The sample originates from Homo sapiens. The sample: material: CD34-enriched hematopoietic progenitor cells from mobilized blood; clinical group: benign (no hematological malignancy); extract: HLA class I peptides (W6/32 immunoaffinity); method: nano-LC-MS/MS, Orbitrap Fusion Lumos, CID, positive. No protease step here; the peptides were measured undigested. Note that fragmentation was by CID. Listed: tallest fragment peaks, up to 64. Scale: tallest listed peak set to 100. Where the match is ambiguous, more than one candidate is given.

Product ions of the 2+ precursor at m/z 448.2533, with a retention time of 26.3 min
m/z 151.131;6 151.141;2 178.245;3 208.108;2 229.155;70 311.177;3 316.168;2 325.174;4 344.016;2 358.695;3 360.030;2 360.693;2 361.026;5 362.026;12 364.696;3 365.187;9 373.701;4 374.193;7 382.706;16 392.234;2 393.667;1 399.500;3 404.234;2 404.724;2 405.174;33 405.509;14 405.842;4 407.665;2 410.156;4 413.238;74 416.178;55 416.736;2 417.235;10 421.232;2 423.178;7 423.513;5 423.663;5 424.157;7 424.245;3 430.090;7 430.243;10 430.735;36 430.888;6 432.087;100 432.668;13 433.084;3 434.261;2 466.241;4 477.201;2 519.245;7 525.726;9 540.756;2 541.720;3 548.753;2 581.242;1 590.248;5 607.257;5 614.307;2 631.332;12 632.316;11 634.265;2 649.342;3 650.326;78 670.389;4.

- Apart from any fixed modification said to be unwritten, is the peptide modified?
  No reportable modification.

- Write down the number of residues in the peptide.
  The peptide is 8 residues long.

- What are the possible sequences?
  QPRTPSPL (confidence 90%)

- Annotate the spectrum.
  208.108 = b2-H2O; 229.155 = y2; 325.174 = b6-H2O^2; 365.187 = b3-NH3; 373.701 = b7-H2O^2; 374.193 = b7-NH3^2; 382.706 = b7^2; 413.238 = y4; 466.241 = b4-NH3; 649.342 = b6-H2O; 650.326 = b6-NH3; 670.389 = y6

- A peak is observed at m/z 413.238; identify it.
  That peak, m/z 413.238, is y4: the last 4 residues (PSPL), charge 1+.

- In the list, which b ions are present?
  b7.